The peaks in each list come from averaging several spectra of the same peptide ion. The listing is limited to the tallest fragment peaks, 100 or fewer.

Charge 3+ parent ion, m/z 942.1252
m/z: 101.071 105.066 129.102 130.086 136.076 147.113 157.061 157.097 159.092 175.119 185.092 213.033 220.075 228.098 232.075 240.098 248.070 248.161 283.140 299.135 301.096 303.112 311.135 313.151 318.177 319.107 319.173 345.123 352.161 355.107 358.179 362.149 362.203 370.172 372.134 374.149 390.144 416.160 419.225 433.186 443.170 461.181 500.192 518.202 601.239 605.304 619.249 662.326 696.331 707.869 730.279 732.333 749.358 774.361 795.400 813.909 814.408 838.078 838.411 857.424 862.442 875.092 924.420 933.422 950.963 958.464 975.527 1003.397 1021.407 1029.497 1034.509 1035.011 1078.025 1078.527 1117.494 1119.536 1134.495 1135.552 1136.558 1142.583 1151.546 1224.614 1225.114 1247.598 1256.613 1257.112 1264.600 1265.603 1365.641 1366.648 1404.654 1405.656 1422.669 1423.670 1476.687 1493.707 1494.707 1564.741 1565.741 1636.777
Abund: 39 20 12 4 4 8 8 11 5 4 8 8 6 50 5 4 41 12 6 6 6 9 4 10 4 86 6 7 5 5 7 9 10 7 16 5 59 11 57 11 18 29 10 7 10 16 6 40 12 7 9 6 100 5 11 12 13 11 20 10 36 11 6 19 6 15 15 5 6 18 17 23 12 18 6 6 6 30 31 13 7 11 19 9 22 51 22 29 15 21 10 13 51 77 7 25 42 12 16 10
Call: SPQPLM(+15.99)SPAWSPDGSKLAYVTFESGR
Estimated confidence: 90%
Could also be: none
PTMs: oxidation on M6
Chemical formula: C126H190N32O40S
Calculated monoisotopic mass: 2823.3538 Da
Matched intensity: 25%
Cleavages seen: 15 of 25
Protein match: Tol-Pal system protein TolB (tolB, P0A855)
Location: 198-223
Protein's organism: Escherichia coli
Ion assignments: 101.071 Q immonium, 136.076 Y immonium, 157.097 a2, 159.092 W immonium, 175.119 y1, 185.092 b2, 313.151 b3, 319.173 y3, 696.331 y6, 707.869 y13 2+, 795.400 y7, 813.909 y15 2+, 814.408 y15 2+ 13C, 838.078 y23 3+, 838.411 y23 3+ 13C, 857.424 y16 2+, 958.464 y8, 1029.497 y9, 1034.509 y19 2+, 1035.011 y19 2+ 13C, 1078.025 y20 2+, 1078.527 y20 2+ 13C, 1119.536 y21-CH4SO 2+, 1142.583 y10, 1151.546 y21 2+, 1224.614 y23-CH4SO 2+, 1225.114 y23-CH4SO 2+ 13C, 1247.598 y23-H2O 2+, 1256.613 y23 2+, 1257.112 y23 2+ 13C

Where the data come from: Source organism: Escherichia coli. Tandem mass spectra were obtained by HCD.